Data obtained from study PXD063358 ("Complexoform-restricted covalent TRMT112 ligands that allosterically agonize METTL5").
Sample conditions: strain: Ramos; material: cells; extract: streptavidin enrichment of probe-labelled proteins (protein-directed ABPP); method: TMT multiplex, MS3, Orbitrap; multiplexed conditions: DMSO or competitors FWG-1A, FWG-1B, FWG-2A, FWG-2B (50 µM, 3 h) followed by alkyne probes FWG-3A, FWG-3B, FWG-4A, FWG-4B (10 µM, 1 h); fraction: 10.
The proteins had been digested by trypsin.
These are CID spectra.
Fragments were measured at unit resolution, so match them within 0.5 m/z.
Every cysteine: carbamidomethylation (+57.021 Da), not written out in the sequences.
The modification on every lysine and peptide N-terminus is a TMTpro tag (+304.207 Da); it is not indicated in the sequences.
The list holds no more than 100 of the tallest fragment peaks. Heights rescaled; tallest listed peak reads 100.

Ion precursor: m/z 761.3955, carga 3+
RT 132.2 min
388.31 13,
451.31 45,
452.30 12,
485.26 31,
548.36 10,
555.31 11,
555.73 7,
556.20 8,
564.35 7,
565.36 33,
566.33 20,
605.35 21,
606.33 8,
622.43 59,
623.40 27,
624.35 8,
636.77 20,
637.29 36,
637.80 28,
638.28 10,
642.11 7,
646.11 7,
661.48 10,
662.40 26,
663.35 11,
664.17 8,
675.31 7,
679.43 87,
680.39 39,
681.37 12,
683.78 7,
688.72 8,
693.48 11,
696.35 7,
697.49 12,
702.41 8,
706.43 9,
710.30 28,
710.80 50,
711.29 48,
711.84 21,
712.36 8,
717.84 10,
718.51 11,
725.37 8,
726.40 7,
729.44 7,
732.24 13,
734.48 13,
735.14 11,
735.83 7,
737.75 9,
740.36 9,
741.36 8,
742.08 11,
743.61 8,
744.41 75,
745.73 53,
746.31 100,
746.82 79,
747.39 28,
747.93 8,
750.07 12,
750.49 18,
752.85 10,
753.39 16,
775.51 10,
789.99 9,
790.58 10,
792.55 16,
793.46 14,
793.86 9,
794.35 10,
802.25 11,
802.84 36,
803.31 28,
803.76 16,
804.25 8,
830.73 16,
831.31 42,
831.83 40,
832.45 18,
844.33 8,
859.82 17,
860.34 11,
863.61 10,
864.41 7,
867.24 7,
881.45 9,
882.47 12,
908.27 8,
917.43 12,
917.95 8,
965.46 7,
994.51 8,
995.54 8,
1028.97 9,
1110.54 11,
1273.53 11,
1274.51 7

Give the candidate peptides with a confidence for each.
* EM[Oxidation]NWLDYFALGGNK	0.99

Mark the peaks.
451.31 y(1)
565.36 y(2)
622.43 y(3)
679.43 y(4)
792.55 y(5)
863.61 y(6)
881.45 b(4)
994.51 b(5)
637.29 b(7)++
710.80 b(8)++
746.31 b(9)++
802.84 b(10)++
831.31 b(11)++
548.36 y(2)-NH3
605.35 y(3)-NH3
662.40 y(4)-NH3
775.51 y(5)-NH3
452.30 y(1) 13C
606.33 y(3)-NH3 13C
623.40 y(3) 13C
663.35 y(4)-NH3 13C
680.39 y(4) 13C

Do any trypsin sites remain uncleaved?
None present.

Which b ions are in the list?
b4, b5, b7, b8, b9, b10 and b11.

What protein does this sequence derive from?
Borealin (CDCA8, Q53HL2), residues 67 to 80.